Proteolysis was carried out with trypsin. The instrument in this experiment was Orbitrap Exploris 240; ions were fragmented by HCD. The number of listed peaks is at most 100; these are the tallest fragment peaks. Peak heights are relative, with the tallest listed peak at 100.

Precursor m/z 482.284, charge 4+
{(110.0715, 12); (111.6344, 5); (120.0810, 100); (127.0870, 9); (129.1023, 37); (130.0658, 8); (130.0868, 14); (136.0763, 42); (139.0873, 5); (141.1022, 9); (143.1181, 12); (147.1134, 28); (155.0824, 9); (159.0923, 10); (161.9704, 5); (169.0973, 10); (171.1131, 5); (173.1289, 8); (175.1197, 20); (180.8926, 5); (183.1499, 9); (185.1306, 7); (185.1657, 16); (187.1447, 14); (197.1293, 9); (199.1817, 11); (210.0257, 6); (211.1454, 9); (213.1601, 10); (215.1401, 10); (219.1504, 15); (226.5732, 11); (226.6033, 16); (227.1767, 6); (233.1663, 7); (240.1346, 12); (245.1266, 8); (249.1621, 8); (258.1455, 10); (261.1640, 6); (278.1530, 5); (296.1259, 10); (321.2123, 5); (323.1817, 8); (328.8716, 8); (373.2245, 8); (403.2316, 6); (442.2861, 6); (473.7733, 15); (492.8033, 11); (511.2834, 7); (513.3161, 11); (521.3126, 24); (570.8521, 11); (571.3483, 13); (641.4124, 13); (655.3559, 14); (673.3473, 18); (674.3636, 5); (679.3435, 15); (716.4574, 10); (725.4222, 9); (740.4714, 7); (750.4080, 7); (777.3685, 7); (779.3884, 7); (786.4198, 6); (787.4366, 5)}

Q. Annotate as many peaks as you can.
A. 110.0715: immonium H; 120.0810: immonium F; 175.1197: y1; 185.1306: b2; 321.2123: y6^2; 328.8716: y9^3; 492.8033: y9^2; 511.2834: b10-H2O^2; 513.3161: y5; 521.3126: y10^2; 570.8521: y11^2; 571.3483: y11^2+i; 641.4124: y6; 673.3473: b6; 740.4714: y7; 786.4198: b7

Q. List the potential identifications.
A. LAHGFFLVGPFVKAGPLR
ID confidence: firm, 99%